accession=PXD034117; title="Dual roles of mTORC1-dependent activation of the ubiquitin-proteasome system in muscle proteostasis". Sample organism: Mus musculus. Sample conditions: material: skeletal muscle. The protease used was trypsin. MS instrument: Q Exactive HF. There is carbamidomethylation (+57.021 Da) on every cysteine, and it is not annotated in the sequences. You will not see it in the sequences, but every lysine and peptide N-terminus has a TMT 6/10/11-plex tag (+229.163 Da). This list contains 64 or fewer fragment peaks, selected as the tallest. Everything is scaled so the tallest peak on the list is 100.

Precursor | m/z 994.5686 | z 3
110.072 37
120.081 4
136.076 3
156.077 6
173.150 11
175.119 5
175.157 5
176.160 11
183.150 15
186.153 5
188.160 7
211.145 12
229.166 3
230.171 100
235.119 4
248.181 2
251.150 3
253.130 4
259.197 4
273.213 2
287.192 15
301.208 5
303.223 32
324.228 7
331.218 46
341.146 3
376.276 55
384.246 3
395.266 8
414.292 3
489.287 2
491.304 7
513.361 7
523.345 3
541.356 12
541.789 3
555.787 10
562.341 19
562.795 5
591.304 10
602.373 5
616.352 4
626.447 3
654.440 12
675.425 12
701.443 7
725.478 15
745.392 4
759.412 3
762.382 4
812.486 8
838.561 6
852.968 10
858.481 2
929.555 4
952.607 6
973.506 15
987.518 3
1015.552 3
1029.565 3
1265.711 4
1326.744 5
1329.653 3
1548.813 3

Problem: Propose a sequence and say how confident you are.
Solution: TPILAINPIDRPGEPENLHIADK (confidence 0.99)

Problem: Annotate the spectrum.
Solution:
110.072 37 imm H
120.081 4 ?
136.076 3 ?
156.077 6 ?
173.150 11 ?
175.119 5 ?
175.157 5 ?
176.160 11 ?
183.150 15 internal-PI-CO
186.153 5 ?
188.160 7 ?
211.145 12 internal-PI
229.166 3 ?
230.171 100 intact tag
235.119 4 ?
248.181 2 ?
251.150 3 internal-LH
253.130 4 ?
259.197 4 ?
273.213 2 ?
287.192 15 ?
301.208 5 ?
303.223 32 a1
324.228 7 internal-PIL
331.218 46 b1
341.146 3 internal-PEN
376.276 55 y1
384.246 3 ?
395.266 8 internal-PILA
414.292 3 ?
489.287 2 ?
491.304 7 y2
513.361 7 a3
523.345 3 b3-H2O
541.356 12 b3
541.789 3 ?
555.787 10 ?
562.341 19 y3
562.795 5 ?
591.304 10 ?
602.373 5 ?
616.352 4 ?
626.447 3 a4
654.440 12 b4
675.425 12 y4
701.443 7 ?
725.478 15 b5
745.392 4 ?
759.412 3 ?
762.382 4 ?
812.486 8 y5
838.561 6 b6
852.968 10 y13++
858.481 2 ?
929.555 4 ?
952.607 6 b7
973.506 15 ?
987.518 3 ?
1015.552 3 y16++
1029.565 3 ?
1265.711 4 y9
1326.744 5 ?
1329.653 3 ?
1548.813 3 y12
Probable second peptide in the scan: AISDELDHALNDM(+15.99)TSI, 2+, precursor 995.49. Ions: b2 414.29, b4 616.35, b5 745.39, b6 858.48, b7 973.51